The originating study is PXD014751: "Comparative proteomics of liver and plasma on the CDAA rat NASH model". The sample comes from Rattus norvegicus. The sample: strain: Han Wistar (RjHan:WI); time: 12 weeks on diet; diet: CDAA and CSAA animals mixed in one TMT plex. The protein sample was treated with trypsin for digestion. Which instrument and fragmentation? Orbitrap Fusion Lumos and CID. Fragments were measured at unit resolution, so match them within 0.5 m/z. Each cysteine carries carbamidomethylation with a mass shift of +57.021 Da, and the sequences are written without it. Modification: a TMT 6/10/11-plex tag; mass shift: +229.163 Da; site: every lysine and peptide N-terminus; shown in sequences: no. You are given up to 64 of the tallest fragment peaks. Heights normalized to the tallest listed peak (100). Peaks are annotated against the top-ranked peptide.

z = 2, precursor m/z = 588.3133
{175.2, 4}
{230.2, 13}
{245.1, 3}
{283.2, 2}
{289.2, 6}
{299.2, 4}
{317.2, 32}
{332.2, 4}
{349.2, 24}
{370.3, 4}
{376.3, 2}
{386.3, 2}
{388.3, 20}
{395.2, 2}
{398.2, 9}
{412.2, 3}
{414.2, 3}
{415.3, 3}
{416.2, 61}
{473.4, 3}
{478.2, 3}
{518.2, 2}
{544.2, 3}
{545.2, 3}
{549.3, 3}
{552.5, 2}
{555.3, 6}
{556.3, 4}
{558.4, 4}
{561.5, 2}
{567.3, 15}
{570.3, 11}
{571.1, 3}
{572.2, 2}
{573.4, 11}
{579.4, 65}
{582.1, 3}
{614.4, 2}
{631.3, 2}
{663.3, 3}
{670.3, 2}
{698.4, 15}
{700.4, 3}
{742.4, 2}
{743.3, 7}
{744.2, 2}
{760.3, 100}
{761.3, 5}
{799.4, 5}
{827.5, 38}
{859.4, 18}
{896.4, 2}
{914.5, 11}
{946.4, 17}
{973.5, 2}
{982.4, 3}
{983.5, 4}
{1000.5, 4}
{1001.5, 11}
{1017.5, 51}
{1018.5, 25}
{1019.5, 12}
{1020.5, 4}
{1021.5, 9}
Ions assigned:
y1	175.2
y3	349.2
y4	478.2
y6	663.3
y7	760.3
y8	859.4
b1	317.2
b2	416.2
b4	570.3
b5	698.4
b6	827.5
b7	914.5
b8	1001.5
y2-NH3	245.1
y7-H2O	742.4
y7-NH3	743.3
b2-H2O	398.2
b7-H2O	896.4
b8-H2O	983.5
a1	289.2
a2	388.3
a8	973.5
p-H2O 2+	579.4
b4 M+1	571.1
y7-NH3 M+1	744.2
y7 M+1	761.3
Proposed peptide: SVPGQESSR
Confidence: 0.99
Chemical formula: C45[13C]4H83N14[15N]O18
Calculated mass: 1174.6145 Da
Explained intensity: 66%
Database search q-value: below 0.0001
Species: Rattus norvegicus
Order not fixed by the main ion series: none